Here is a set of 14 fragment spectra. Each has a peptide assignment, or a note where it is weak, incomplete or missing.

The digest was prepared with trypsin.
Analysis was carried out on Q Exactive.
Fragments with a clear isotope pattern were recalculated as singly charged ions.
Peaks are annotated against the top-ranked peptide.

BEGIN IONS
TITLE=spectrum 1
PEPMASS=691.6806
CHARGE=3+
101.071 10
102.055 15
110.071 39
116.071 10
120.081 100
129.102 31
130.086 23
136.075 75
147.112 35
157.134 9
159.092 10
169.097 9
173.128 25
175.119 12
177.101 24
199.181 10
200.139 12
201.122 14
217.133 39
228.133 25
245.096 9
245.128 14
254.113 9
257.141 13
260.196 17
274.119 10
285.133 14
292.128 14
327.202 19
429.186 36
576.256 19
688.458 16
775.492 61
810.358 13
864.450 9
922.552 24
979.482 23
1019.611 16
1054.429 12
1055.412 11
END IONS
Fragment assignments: y1 +K at 147.11, y2 +L at 260.20, y6 at 688.46, y7 +S at 775.49, y8 +F at 922.55, y9 +P at 1019.61, b2 +YQ at 292.13, b3 +H at 429.19, b4 +F at 576.26, b6 +YA at 810.36, b8 +ED at 1054.43, y1-H2O at 129.10, y1-NH3 at 130.09, b2-H2O at 274.12, internal-PF-CO at 217.13, internal-PF at 245.13, internal-HF-CO at 257.14, internal-HF at 285.13, imm. Q at 101.07, imm. E at 102.06, imm. H at 110.07, imm. F at 120.08, imm. Y at 136.08
Hits:
  YQHFYAEDPFSTTLLLK, probability 0.99
Theoretical neutral mass: 2072.0255 Da; Share of listed intensity explained: 73%

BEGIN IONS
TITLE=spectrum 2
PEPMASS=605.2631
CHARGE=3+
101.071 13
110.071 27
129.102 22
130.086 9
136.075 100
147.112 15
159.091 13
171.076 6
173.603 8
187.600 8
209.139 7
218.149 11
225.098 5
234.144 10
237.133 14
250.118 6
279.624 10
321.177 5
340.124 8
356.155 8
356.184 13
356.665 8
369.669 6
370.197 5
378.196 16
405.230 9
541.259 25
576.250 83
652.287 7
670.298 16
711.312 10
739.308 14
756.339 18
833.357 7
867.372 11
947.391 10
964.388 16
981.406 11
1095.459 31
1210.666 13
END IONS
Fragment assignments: y1 +K at 147.11, y2 +S at 234.14, y3 +S at 321.18, y4 +G at 378.20, y5 +Y at 541.26, y6 +E at 670.30, y7 +Y at 833.36, b2 +HV at 237.13, b3^2 +H at 187.60, b5 +SD at 576.25, b6 +Y at 739.31, b7 +Q at 867.37, b8 +N at 981.41, y1-H2O at 129.10, y1-NH3 at 130.09, y6-H2O at 652.29, b3-H2O at 356.18, b5-H2O^2 at 279.62, b8-NH3 at 964.39, a2 at 209.14, internal-HS at 225.10, internal-HSD at 340.12, imm. Q at 101.07, imm. H at 110.07, imm. Y at 136.08
Hits:
  HVHSDYQNYEYGSSK, probability 0.99
Theoretical neutral mass: 1812.7703 Da; Share of listed intensity explained: 75%

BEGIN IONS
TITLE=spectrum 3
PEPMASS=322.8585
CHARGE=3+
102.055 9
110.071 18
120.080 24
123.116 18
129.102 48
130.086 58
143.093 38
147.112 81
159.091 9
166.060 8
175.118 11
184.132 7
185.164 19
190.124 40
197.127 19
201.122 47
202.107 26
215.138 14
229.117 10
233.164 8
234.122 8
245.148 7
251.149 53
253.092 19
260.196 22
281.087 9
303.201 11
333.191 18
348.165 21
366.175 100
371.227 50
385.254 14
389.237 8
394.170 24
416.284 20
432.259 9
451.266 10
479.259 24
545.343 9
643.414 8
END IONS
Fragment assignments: y1 +K at 147.11, y2 +L at 260.20, y3 +E at 389.24, b2 +LH at 251.15, b3 +D at 366.18, b4 +L at 479.26, y1-H2O at 129.10, y1-NH3 at 130.09, y3-H2O at 371.23, b3-H2O at 348.17, a4 at 451.27, internal-DL-CO at 201.12, internal-DL at 229.12, internal-HD at 253.09, imm. E at 102.06, imm. H at 110.07
Hits:
  LHDLVELK, probability 0.99
Theoretical neutral mass: 965.5546 Da; Share of listed intensity explained: 60%

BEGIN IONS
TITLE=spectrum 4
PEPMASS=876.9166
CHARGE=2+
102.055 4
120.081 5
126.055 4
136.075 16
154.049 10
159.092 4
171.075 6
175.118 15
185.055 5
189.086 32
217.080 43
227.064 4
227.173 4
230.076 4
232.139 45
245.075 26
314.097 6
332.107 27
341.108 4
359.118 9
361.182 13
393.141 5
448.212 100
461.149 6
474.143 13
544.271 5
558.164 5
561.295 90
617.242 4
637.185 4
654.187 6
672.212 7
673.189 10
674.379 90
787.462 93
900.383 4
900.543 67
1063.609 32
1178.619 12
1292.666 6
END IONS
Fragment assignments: y1 +R at 175.12, y2 +G at 232.14, y3 +E at 361.18, y4 +S at 448.21, y5 +L at 561.30, y6 +L at 674.38, y7 +L at 787.46, y8 +L at 900.54, y9 +Y at 1063.61, y11 +ND at 1292.67, b2 +SE at 217.08, b3 +D at 332.11, b4 +E at 461.15, y5-NH3 at 544.27, b3-H2O at 314.10, b5-NH3 at 558.16, b6-H2O at 672.21, b6-NH3 at 673.19, a2 at 189.09, internal-ED-H2O at 227.06, internal-LL at 227.17, internal-ND at 230.08, internal-ED at 245.08, internal-DEN-H2O at 341.11, internal-DEN at 359.12, internal-NDY at 393.14, internal-DEND at 474.14, imm. E at 102.06, imm. Y at 136.08
Hits:
  SEDENDYLLLLSEGR, probability 0.99
Theoretical neutral mass: 1751.8214 Da; Share of listed intensity explained: 92%

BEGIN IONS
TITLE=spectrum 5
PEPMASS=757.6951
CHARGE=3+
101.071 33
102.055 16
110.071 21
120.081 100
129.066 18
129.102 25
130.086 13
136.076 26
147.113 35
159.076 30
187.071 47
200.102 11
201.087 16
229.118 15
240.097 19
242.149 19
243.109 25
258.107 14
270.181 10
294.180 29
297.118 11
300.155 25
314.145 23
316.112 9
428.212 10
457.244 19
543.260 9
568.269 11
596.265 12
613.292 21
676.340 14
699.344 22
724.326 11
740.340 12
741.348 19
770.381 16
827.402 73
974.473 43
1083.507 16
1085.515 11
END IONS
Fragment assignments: y1 +K at 147.11, y2 +F at 294.18, y3 +Y at 457.24, y5 +NQ at 699.34, y6 +A at 770.38, y7 +G at 827.40, y8 +F at 974.47, b2 +DA at 187.07, b3 +L at 300.16, b4 +Q at 428.21, b6 +NA at 613.29, b7 +Q at 741.35, y1-H2O at 129.10, y1-NH3 at 130.09, y9-NH3^2 at 543.26, b6-NH3 at 596.27, b7-NH3 at 724.33, a2 at 159.08, internal-GA at 129.07, internal-AQ at 200.10, internal-AE at 201.09, internal-ID at 229.12, internal-EQ-H2O at 240.10, internal-LQ at 242.15, internal-QN at 243.11, internal-EQ at 258.11, internal-QNA at 314.15, internal-DAE at 316.11, imm. Q at 101.07, imm. E at 102.06, imm. F at 120.08, imm. Y at 136.08
Hits:
  DALQNAQIDAEQFGANQYFK, probability 0.99
Theoretical neutral mass: 2270.0604 Da; Share of listed intensity explained: 88%

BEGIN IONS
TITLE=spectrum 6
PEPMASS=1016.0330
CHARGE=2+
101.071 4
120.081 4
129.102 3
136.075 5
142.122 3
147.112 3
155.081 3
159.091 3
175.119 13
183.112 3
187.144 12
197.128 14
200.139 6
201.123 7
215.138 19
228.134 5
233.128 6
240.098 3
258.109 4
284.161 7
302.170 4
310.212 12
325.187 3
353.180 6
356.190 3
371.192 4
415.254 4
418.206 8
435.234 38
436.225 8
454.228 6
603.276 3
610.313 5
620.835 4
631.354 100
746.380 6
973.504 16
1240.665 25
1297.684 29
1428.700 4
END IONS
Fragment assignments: y1 +R at 175.12, y3 +PY at 435.23, y5 +PV at 631.35, y6 +D at 746.38, y8 +NL at 973.50, y11 +PGI at 1240.67, y11^2 at 620.84, y12 +G at 1297.68, b2 +IT at 215.14, b4 +LS at 415.25, y3-NH3 at 418.21, b2-H2O at 197.13, b3-H2O at 310.21, a2 at 187.14, internal-GP at 155.08, internal-LS-H2O at 183.11, internal-IN-CO at 200.14, internal-LS at 201.12, internal-IN at 228.13, internal-TLS-H2O at 284.16, internal-TLS at 302.17, internal-GPGI at 325.19, internal-PGINLD at 610.31, imm. Y at 136.08
Hits:
  ITLSSTMGPGINLDPVPYR, probability 0.99
Theoretical neutral mass: 2030.0507 Da; Share of listed intensity explained: 84%

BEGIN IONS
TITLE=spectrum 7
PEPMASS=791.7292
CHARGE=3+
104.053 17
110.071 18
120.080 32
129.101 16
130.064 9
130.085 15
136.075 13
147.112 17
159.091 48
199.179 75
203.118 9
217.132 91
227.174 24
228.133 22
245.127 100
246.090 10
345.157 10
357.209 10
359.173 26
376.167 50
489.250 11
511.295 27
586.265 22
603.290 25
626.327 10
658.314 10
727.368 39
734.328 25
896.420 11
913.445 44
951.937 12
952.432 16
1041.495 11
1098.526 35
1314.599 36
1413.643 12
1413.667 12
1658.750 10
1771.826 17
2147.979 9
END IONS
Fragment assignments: y1 +K at 147.11, y4 +HQV at 511.30, y5 +D at 626.33, y6 +T at 727.37, y7 +W at 913.45, y10 +GGA at 1098.53, y12 +TD at 1314.60, y13 +V at 1413.67, y15 +NM at 1658.75, y16 +L at 1771.83, y17^2 +M at 951.94, b2 +LL at 227.17, y1-H2O at 129.10, y1-NH3 at 130.09, y3-NH3 at 357.21, y7-NH3 at 896.42, a2 at 199.18, internal-PF-CO at 217.13, internal-LN at 228.13, internal-PF at 245.13, internal-NM at 246.09, internal-NMV at 345.16, internal-MLN at 359.17, internal-PFM at 376.17, internal-LPFM at 489.25, internal-PFMLN at 603.29, internal-PFMLNM at 734.33, imm. M at 104.05, imm. H at 110.07, imm. F at 120.08, imm. W at 159.09, y17^2+i at 952.43
Hits:
  LLPFMLNMVTDGGAWTDHQVK, probability 0.99
Theoretical neutral mass: 2372.1657 Da; Share of listed intensity explained: 91%

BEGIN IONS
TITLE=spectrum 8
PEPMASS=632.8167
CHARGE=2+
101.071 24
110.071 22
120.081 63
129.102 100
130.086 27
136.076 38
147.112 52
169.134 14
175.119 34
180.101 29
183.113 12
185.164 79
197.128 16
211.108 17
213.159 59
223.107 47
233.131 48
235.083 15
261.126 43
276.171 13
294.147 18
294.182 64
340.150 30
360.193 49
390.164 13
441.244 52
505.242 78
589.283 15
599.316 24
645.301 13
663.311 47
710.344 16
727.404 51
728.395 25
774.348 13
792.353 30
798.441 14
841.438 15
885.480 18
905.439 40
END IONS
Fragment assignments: y1 +K at 147.11, y2 +M(+15.99) at 294.15, y4 +PN at 505.24, y6 +GT at 663.31, y7 +E at 792.35, y8 +L at 905.44, b2 +VL at 213.16, b3 +M(+15.99) at 360.19, y1-H2O at 129.10, y1-NH3 at 130.09, y4-CH4SO at 441.24, y6-CH4SO at 599.32, y6-H2O at 645.30, y7-H2O at 774.35, y8-CH4SO at 841.44, a2 at 185.16
Hits:
  VLM(+15.99)LEGTPNM(+15.99)K, probability 0.99
Theoretical neutral mass: 1263.6203 Da; Share of listed intensity explained: 51%

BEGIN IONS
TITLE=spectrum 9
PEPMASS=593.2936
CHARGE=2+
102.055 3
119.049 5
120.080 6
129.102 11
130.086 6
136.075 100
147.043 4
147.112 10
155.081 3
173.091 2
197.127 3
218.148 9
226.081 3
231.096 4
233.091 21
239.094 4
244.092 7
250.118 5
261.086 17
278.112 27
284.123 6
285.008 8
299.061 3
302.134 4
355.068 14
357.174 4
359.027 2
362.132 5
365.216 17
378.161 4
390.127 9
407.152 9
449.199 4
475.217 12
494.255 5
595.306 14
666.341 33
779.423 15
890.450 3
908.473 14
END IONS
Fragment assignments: y1 +K at 147.11, y2 +A at 218.15, y3 +F at 365.22, y4 +E at 494.26, y5 +T at 595.31, y6 +A at 666.34, y7 +L at 779.42, y8 +E at 908.47, b2 +YN at 278.11, b3 +E at 407.15, y1-H2O at 129.10, y1-NH3 at 130.09, y8-H2O at 890.45, b2-NH3 at 261.09, b3-NH3 at 390.13, a2 at 250.12, internal-AT-H2O at 155.08, internal-AT at 173.09, internal-NE-H2O at 226.08, internal-TE at 231.10, internal-NE at 244.09, internal-ATE-H2O at 284.12, internal-ATE at 302.13, internal-NEL at 357.17, internal-TEF at 378.16, internal-ATEF at 449.20, imm. E at 102.06, imm. F at 120.08, imm. Y at 136.08
Hits:
  YNELATEFAK, probability 0.99
Theoretical neutral mass: 1184.5714 Da; Share of listed intensity explained: 81%

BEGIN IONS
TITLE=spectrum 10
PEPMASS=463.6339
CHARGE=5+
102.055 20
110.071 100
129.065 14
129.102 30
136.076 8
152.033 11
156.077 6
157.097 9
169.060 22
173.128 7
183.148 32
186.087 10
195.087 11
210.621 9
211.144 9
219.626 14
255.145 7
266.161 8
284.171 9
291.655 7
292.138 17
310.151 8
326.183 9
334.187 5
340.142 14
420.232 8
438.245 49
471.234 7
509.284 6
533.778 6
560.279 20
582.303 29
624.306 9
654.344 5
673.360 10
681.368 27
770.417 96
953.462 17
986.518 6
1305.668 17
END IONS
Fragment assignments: y2 +HK at 284.17, y4 +PG at 438.25, y4^2 at 219.63, y5 +A at 509.28, y5^2 at 255.15, y6 +D at 624.31, b2 +GQ at 186.09, y1-H2O at 129.10, y2-H2O at 266.16, y4-H2O at 420.23, b2-NH3 at 169.06, internal-PGH at 292.14, internal-PVH at 334.19, internal-AMH at 340.14, imm. E at 102.06, imm. H at 110.07, imm. Y at 136.08
Hits:
  GQAMHITVPVHYVGAEDAPGHK, probability 0.60

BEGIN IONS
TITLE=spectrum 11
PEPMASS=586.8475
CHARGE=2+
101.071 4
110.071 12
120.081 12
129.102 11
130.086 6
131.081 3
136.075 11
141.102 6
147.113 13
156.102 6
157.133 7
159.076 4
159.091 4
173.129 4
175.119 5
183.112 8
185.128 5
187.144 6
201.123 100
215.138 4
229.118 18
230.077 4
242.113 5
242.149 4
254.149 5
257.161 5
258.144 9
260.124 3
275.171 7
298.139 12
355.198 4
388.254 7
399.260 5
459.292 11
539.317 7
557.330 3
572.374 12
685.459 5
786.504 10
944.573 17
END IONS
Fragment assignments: y1 +K at 147.11, y2 +Q at 275.17, y3 +I at 388.25, y4 +A at 459.29, y5 +L at 572.37, y6 +I at 685.46, y7 +T at 786.50, y9 +SA at 944.57, b2 +DI at 229.12, y1-H2O at 129.10, y1-NH3 at 130.09, y2-H2O at 257.16, y2-NH3 at 258.14, b3-H2O at 298.14, a2 at 201.12, internal-SA-CO at 131.08, internal-LA-CO at 157.13, internal-SA at 159.08, internal-LA at 185.13, internal-TI-CO at 187.14, internal-TI at 215.14, internal-SAT-H2O at 242.11, internal-IQ at 242.15, internal-SAT at 260.12, internal-ATIL at 399.26, imm. Q at 101.07
Hits:
  DISATILAIQK, probability 0.99
Theoretical neutral mass: 1171.6812 Da; Share of listed intensity explained: 76%

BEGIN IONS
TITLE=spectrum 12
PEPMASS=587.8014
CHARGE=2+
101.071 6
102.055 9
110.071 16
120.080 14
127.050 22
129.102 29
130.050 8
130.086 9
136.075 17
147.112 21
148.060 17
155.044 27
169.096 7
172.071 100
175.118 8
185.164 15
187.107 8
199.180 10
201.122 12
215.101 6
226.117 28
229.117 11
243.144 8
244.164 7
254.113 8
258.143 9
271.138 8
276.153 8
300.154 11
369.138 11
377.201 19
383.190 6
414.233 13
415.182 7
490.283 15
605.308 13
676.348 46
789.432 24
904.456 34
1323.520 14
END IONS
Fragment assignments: y1 +K at 147.11, y2 +E at 276.15, y3 +T at 377.20, y4 +L at 490.28, y5 +D at 605.31, y6 +A at 676.35, y7 +I at 789.43, y8 +D at 904.46, b2 +GN at 172.07, b3 +V at 271.14, y1-H2O at 129.10, y1-NH3 at 130.09, y2-H2O at 258.14, b2-NH3 at 155.04, b3-NH3 at 254.11, b4-NH3 at 369.14, a3 at 243.14, internal-VD-CO at 187.11, internal-DI-CO at 201.12, internal-VD at 215.10, internal-DI at 229.12, internal-DIA at 300.15, internal-DIAD at 415.18, imm. E at 102.06
Hits:
  GNVDIADLTEK, probability 0.99
Theoretical neutral mass: 1173.5877 Da; Share of listed intensity explained: 68%

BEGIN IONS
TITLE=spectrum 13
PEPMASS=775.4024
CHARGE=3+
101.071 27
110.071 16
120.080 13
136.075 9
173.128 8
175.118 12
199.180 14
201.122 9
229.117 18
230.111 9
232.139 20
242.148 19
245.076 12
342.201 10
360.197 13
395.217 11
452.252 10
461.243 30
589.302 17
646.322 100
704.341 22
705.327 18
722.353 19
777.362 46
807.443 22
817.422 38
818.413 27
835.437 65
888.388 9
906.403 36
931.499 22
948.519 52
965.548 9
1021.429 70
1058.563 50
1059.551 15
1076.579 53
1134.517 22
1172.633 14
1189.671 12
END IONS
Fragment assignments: y1 +R at 175.12, y2 +G at 232.14, y3 +Q at 360.20, y4 +T at 461.24, y5 +Q at 589.30, y6 +G at 646.32, y7 +M at 777.36, y8 +E at 906.40, y9 +D at 1021.43, y10 +L at 1134.52, b2 +QT at 230.11, b6 at 722.35, b7 +L at 835.44, b8 +L at 948.52, b9 +Q at 1076.58, b10 +L at 1189.67, y8-H2O at 888.39, b6-H2O at 704.34, b6-NH3 at 705.33, b7-H2O at 817.42, b7-NH3 at 818.41, b8-NH3 at 931.50, b9-H2O at 1058.56, b9-NH3 at 1059.55, b10-NH3 at 1172.63, a1 at 101.07, a7 at 807.44, internal-LD-CO at 201.12, internal-LD at 229.12, internal-LQ at 242.15, internal-DE at 245.08, internal-LLD at 342.20, imm. H at 110.07
Hits:
  QTLHQNLLQLLDEMGQTQGR selected as M+1, probability 0.90
Theoretical neutral mass: 2322.1750 Da; Share of listed intensity explained: 93%

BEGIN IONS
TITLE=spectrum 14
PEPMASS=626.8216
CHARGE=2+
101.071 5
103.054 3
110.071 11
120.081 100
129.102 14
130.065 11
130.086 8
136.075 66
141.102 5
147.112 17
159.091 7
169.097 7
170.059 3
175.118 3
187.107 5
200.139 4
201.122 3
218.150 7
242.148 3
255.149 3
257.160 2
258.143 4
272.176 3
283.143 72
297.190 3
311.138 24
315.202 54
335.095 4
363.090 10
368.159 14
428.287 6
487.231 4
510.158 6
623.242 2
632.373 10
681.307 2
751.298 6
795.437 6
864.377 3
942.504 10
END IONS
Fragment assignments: y1 +K at 147.11, y2 +A at 218.15, y3 +P at 315.20, y4 +L at 428.29, y6 +GF at 632.37, y7 +Y at 795.44, y8 +F at 942.50, b2 +FY at 311.14, y1-H2O at 129.10, y1-NH3 at 130.09, y2-H2O at 200.14, y2-NH3 at 201.12, y3-H2O at 297.19, a2 at 283.14, internal-PA-CO at 141.10, internal-PA at 169.10, internal-FYG at 368.16, imm. F at 120.08, imm. Y at 136.08
Hits:
  FYFYGFLPAK, probability 0.99
Theoretical neutral mass: 1251.6328 Da; Share of listed intensity explained: 81%